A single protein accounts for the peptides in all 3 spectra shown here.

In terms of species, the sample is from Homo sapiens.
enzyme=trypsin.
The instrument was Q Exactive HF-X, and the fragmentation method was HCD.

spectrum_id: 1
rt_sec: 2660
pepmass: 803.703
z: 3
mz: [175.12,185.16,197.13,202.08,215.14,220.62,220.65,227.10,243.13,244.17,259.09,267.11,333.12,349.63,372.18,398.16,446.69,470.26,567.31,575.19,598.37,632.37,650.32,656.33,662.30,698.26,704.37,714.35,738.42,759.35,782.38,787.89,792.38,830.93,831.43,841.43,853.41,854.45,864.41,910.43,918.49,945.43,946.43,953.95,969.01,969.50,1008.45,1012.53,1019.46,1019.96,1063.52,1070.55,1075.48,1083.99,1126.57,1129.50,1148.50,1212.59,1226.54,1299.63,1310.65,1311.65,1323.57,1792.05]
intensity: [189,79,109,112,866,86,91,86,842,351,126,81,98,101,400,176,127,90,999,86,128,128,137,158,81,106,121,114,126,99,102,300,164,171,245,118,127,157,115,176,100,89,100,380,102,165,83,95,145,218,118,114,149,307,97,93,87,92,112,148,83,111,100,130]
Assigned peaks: y2 = 244.17; y4 = 470.26; y5 = 567.31; y6 = 704.37; y7 = 841.43; y11 = 1212.59; y12 = 1299.63; y12^2 = 650.32; y13^2 = 714.35; y14^2 = 787.89; y15^2 = 853.41; y16^2 = 910.43; y17^2 = 953.95; y18^2 = 1019.46; y19^2 = 1083.99; y20^2 = 1148.50; b2 = 243.13; b3 = 372.18; y17-NH3^2 = 945.43; y19-NH3^2 = 1075.48; a2 = 215.14; int SN = 202.08; int PE = 227.10; int EE = 259.09; int MSN = 333.12; y18^2 isotope = 1019.96
Call: LEEMSNMFQSSGVQHHPPEPK, probability 99%

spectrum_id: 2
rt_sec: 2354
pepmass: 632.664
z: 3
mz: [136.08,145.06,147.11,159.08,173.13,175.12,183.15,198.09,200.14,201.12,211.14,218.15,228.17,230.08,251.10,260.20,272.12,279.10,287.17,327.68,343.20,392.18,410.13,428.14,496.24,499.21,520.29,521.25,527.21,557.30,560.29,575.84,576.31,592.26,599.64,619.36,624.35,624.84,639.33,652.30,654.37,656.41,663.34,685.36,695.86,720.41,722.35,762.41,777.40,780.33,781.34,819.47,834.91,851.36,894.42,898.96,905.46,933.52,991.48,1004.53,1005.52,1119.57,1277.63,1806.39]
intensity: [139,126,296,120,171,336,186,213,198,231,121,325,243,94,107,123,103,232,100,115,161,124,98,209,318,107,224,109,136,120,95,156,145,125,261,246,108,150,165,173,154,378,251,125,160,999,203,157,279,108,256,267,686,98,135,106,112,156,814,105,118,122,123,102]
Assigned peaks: y1 = 147.11; y2 = 218.15; y5 = 521.25; y6 = 652.30; y7 = 781.34; y8 = 894.42; y9 = 991.48; y9^2 = 496.24; y10 = 1119.57; y10^2 = 560.29; y12 = 1277.63; y12^2 = 639.33; y13^2 = 695.86; y15^2 = 834.91; y16^2 = 898.96; y16^3 = 599.64; b2 = 228.17; b3 = 343.20; y2-H2O = 200.14; y2-NH3 = 201.12; b2-NH3 = 211.14; int SA = 159.08; int DY-CO = 251.10; int DY = 279.10; int SAK = 287.17; int DYI = 392.18; imm. Y = 136.08
Call: VKDYISAKPLEMSSEAK, probability 99%

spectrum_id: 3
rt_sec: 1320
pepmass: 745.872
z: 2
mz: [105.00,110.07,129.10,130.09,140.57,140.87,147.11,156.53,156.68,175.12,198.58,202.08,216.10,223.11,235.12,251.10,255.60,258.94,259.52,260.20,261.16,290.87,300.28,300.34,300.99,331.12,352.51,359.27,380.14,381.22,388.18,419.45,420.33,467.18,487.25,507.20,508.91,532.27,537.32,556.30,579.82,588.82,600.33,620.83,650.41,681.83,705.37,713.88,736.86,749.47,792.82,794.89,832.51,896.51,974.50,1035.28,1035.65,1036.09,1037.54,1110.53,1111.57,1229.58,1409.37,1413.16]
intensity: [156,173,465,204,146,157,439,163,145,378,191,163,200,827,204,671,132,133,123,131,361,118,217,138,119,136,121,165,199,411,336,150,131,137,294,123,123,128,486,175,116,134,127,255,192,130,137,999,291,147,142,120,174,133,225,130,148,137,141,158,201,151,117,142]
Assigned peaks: y1 = 147.11; y3 = 381.22; y4 = 537.32; y5 = 650.41; y6 = 749.47; y7 = 896.51; y9^2 = 556.30; y10^2 = 620.83; b2 = 251.10; b3 = 380.14; b4 = 467.18; b9 = 1110.53; y1-H2O = 129.10; y1-NH3 = 130.09; y7-CH4SO = 832.51; a2 = 223.11; prec-CH4SO^2 = 713.88; prec-H2O^2 = 736.86; imm. H = 110.07
Call: SYESQM[Oxidation]VIRPHK, probability 99%

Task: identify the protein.
StAR-related lipid transfer protein 7, mitochondrial (STARD7, Q9NQZ5).

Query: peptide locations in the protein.
LEEMSNMFQSSGVQHHPPEPK (105-125), SYESQMVIRPHK (266-277), VKDYISAKPLEMSSEAK (332-348).

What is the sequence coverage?
Sequence coverage is 14% (50 of 370 residues).